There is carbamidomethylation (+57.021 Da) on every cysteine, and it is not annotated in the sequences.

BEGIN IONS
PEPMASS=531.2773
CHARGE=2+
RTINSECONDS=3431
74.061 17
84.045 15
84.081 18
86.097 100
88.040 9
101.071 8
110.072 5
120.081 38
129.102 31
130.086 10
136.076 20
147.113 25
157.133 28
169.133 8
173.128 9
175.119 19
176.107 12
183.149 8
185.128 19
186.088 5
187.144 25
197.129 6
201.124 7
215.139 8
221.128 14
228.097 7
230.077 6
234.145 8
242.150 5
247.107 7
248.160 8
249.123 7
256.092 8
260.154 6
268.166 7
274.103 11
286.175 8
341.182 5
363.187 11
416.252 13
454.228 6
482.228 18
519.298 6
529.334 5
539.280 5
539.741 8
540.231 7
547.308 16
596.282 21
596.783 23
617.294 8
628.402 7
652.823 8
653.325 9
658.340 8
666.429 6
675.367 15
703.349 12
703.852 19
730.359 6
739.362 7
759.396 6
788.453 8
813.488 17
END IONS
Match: DGTLQALSEK
Match probability: 0.99
Competing matches: nothing close
Calculated monoisotopic mass: 1060.5401 Da
Share of listed intensity explained: 37%
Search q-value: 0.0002
Protein: L-cystine-binding protein TcyJ (tcyJ, P0AEM9)
Position in protein: 249-258
Species: Escherichia coli
Observed mass: 1060.540 Da
Residues the ladder does not order: D1-T3, A6-L7, S8-E9
What each peak is: [(86.097, "immonium L/I"), (129.102, "y1-H2O"), (147.113, "y1"), (84.081, "immonium K-NH3"), (74.061, "immonium T"), (547.308, "y5"), (675.367, "y6"), (84.045, "immonium E-H2O"), (274.103, "b3"), (363.187, "y3"), (130.086, "y1-NH3"), (88.040, "a1"), (256.092, "b3-H2O"), (788.453, "y7"), (658.340, "y6-NH3"), (101.071, "immonium Q")]

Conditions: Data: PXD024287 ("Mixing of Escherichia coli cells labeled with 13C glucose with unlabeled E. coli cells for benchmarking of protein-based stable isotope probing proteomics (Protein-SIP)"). Species of origin: Escherichia coli. Benchmark for protein-based stable isotope probing (Protein-SIP) algorithms. Escherichia coli was grown to near-complete labeling on M9 glucose in which 1% or 10% of the glucose was single-carbon (13C2) or fully labeled (13C1-6) 13C glucose, in triplicate cultures. Labeled cells were then mixed with unlabeled cells at fixed ratios (50% to 99% unlabeled) to test quantification of partial labeling. Sample details: strain: K-12; material: cell pellet; medium: M9 minimal medium with glucose. Digested with trypsin. MS/MS on Q Exactive Plus, fragmentation by HCD.